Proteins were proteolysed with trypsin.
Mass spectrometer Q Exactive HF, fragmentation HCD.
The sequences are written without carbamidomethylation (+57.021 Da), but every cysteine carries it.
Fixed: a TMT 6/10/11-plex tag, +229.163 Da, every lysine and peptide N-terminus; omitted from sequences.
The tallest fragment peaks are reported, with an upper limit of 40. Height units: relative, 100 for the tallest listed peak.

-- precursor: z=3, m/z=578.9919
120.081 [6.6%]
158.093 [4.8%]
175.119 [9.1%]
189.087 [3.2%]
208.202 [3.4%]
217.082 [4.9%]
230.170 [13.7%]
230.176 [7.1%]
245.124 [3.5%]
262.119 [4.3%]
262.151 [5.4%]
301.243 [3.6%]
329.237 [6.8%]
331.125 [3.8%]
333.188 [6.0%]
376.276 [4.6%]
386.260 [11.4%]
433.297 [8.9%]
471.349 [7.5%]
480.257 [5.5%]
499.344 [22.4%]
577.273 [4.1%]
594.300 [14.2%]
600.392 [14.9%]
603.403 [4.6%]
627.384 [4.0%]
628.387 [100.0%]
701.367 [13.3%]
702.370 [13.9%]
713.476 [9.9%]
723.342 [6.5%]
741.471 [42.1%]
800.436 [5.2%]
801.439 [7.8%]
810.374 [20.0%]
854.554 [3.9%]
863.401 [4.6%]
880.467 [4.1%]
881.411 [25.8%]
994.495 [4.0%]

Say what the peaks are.
628.387 is b4, 741.471 is b5, 881.411 is y8, 499.344 is b3, 810.374 is y7, 600.392 is a4, 594.300 is y5, 230.170 is cleaved tag, 386.260 is b2, 713.476 is a5, 175.119 is y1, 471.349 is a3, 329.237 is b1, 120.081 is Imm-F, 723.342 is y6, 333.188 is y3, 480.257 is y4, 262.151 is y2, 217.082 is internal-SE, 158.093 is y1-NH3, 863.401 is y8-H2O, 262.119 is internal-NF, 577.273 is y5-NH3, 994.495 is y9, 854.554 is b6, 331.125 is internal-SEN, 301.243 is a1, 245.124 is y2-NH3, 189.087 is internal-SE-CO

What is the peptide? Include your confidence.
VGLELIASENFASR - 0.99

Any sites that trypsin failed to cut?
There are none.

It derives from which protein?
Serine hydroxymethyltransferase, cytosolic (SHMT1, P34896), residues 46 to 59.

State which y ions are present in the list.
y1, y2, y3, y4, y5, y6, y7, y8 and y9.

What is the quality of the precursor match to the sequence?
Since the calculated m/z is 578.9911, the error works out to +1.4 ppm.